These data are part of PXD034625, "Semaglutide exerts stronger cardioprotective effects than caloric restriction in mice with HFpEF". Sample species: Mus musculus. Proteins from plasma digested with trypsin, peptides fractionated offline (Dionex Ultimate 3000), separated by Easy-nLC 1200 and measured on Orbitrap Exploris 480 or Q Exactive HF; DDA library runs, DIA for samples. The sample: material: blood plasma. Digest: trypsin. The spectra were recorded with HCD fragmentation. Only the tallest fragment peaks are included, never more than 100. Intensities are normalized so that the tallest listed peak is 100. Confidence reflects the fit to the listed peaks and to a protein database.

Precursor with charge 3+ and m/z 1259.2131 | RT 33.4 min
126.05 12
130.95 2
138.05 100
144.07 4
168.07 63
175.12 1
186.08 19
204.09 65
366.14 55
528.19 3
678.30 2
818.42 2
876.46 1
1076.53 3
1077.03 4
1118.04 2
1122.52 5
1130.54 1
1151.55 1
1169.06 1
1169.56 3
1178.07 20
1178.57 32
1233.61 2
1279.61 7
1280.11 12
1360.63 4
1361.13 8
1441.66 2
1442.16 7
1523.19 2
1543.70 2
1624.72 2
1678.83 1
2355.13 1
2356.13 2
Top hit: not identified
Observed mass: 3774.617 Da